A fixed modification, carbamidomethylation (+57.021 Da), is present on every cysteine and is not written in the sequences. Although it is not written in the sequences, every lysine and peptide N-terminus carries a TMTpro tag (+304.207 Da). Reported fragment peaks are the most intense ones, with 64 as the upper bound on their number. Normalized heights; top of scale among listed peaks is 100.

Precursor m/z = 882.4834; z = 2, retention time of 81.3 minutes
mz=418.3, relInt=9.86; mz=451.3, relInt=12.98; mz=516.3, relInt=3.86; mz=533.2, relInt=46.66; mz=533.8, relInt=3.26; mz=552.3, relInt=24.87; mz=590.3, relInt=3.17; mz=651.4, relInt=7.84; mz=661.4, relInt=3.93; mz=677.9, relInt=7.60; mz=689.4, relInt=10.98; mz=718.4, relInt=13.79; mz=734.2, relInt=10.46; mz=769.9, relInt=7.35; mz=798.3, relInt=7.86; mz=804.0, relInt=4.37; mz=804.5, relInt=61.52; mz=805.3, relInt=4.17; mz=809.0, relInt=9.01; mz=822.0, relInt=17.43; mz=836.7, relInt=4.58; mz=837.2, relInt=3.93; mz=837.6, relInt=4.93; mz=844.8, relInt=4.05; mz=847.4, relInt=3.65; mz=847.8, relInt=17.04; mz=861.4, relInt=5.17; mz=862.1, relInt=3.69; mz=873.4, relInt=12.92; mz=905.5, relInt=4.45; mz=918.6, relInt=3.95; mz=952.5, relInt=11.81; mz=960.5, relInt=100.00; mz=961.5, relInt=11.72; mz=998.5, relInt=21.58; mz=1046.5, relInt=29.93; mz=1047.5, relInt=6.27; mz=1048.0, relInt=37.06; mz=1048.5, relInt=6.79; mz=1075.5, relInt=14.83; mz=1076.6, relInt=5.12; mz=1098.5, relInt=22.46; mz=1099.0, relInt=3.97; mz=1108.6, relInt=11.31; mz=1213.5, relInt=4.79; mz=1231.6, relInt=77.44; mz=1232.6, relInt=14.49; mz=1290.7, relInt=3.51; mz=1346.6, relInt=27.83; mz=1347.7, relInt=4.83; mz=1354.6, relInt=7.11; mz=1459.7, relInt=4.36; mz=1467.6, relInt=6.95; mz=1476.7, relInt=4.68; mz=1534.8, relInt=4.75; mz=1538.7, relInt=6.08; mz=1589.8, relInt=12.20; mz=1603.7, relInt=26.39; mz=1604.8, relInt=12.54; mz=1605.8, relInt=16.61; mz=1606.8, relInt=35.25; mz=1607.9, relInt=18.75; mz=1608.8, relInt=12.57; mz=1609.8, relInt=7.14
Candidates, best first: {"LDGVDGGQPFSVLR": 0.99}
Mods: only the fixed ones
Molecular formula: C72[13C]7H127N19[15N]2O24
Calculated monoisotopic mass: 1762.9538 Da
Bond coverage: 11 of 13
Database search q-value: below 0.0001
Protein: Putative secreted protein (KY5_1774c, A0A291Q5B0)
Position in protein: 87-100
Organism: Streptomyces formicae
Order not shown by the fragments: P9-F10, S11-V12
Ions assigned:
* 960.5 = y9
* 1231.6 = y12
* 804.5 = b5
* 533.2 = b2
* 1046.5 = b8
* 1346.6 = y13
* 1075.5 = y10
* 1232.6 = y12 isotope
* 718.4 = y6
* 873.4 = prec-18^2
* 1589.8 = b13
* 961.5 = y9 isotope
* 689.4 = b4
* 418.3 = b1
* 1047.5 = b8 isotope
* 861.4 = b6
* 1076.6 = y10 isotope
* 1347.7 = y13 isotope
* 1213.5 = y12-18
* 1476.7 = b12
* 1459.7 = b12-17
* 805.3 = b5 isotope
* 918.6 = b7
* 661.4 = a4
* 1290.7 = b10
* 590.3 = b3

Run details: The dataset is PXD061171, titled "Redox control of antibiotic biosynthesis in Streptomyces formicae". Organism(s): Streptomyces formicae. Sample details: material: whole-cell biomass; medium: SFM agar; time: 5 days growth. Proteolytic enzyme: trypsin. Precursors were fragmented using CID; instrument: Orbitrap Eclipse. The fragment scans are low resolution (about ±0.5 m/z).